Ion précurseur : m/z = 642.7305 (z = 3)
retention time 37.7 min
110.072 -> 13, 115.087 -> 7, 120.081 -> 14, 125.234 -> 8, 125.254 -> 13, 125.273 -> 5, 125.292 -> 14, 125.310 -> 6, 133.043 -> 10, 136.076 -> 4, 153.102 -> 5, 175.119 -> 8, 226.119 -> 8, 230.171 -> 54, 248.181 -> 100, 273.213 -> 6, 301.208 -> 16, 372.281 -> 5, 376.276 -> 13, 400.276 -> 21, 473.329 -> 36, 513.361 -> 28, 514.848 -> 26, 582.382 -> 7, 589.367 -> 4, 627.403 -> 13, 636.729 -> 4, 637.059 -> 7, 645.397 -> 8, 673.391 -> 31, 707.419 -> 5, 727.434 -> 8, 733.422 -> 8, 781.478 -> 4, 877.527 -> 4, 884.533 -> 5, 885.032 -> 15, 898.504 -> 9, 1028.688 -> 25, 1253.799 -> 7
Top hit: (tmt)-AVLC(cam)PQPTK(tmt)PK(tmt)
Estimated confidence: near certain, 99%
Elemental formula: C79[13C]12H155N18[15N]3O21S; Theoretical neutral mass: 1925.1741 Da; Explained intensity: 59%; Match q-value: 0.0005; Protein: Rac family small GTPase 2 (rac2, A0A8C4ZAK5); Protein positions: 172-182; Taxon: Gadus morhua; Stretches of unproven order: P5-Q6, P7-K9
Assignments: 133.04 is imm. C(cam), 226.12 is PQ internal, 230.17 is tag ion, 273.21 is a1, 301.21 is b1, 372.28 is a2, 376.28 is y1, 400.28 is b2, 473.33 is y2, 513.36 is b3, 514.85 is y5 2+, 627.40 is y7 2+, 636.73 is precursor-H2O 3+, 637.06 is precursor-NH3 3+, 645.40 is a4, 673.39 is b4, 707.42 is y8 2+, 727.43 is b9 2+, 781.48 is PQPTK(tmt) internal, 898.50 is b6, 1028.69 is y5, 1253.80 is y7

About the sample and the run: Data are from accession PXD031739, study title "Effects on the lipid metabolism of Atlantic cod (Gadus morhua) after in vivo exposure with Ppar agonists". The sample was obtained from Gadus morhua. The peptides come from proteins digested with trypsin. Fragment spectra were generated by HCD and measured on Q Exactive.